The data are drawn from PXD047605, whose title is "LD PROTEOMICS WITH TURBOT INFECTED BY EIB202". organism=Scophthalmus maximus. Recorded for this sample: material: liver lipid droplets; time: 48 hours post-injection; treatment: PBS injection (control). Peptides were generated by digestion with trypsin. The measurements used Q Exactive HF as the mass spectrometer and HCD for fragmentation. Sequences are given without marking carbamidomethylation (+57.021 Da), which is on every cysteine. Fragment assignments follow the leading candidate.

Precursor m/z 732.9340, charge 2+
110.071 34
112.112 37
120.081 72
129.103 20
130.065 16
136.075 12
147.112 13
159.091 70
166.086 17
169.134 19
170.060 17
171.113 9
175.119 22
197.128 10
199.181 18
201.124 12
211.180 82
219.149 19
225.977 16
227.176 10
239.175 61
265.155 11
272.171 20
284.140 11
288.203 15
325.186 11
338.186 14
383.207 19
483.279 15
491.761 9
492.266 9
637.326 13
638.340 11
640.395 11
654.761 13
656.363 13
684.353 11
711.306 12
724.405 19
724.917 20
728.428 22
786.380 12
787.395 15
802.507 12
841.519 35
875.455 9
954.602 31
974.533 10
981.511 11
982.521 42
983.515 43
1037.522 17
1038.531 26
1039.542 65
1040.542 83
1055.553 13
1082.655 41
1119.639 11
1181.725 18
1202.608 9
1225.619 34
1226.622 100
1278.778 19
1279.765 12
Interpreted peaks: y1 = 175.119 | y2 = 272.171 | y6 = 728.428 | y7 = 841.519 | y8 = 954.602 | y9 = 1082.655 | y10 = 1181.725 | y11 = 1278.778 | b2 = 284.140 | b3 = 383.207 | int. PVQ = 325.186 | immonium W = 159.091
Leading candidate: WPVQLLETLLPR (secure)
Formula: C70H113N17O17
Calculated monoisotopic mass: 1463.8500 Da
Precursor error: +2.3 ppm
Intensity explained: 21%
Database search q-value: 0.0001
Order taken from the database: E7-L10